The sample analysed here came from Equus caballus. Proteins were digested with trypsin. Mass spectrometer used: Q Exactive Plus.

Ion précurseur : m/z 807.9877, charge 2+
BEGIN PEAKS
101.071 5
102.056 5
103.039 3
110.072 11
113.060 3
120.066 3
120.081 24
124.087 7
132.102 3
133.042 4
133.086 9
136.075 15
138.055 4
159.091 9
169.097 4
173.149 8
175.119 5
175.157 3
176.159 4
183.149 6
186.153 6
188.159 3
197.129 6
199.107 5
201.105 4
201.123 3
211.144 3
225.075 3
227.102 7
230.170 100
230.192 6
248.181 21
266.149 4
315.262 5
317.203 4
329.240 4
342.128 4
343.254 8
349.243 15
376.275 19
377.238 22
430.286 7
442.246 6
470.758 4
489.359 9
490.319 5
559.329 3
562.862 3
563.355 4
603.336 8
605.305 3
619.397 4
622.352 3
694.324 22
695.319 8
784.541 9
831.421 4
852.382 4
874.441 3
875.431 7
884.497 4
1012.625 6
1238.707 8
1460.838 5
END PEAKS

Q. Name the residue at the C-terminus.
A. Lysine [K].

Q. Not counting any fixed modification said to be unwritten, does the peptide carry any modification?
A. Yes. Present: a TMT 6/10/11-plex tag on the N-terminus and a TMT 6/10/11-plex tag on K10.

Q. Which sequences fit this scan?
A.
1) (tmt)-FPEPMPVVLK(tmt), very high, 98%

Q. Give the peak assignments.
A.
376.275 → y1+
489.359 → y2+
784.541 → y5+
1012.625 → y7+
377.238 → b1+
603.336 → b3+
831.421 → b5+
349.243 → a1+
102.056 → imm(E)
120.081 → imm(F)
230.170 → tag ion

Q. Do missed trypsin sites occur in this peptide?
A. No, none.

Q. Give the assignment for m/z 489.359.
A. Peak at m/z 489.359, assigned y2+: the last 2 residues (LK), charge 1+.

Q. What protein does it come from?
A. BPI fold containing family B member 2 (BPIFB2, F6UW76), residues 308 to 317.

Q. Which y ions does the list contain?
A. y1, y2, y5 and y7.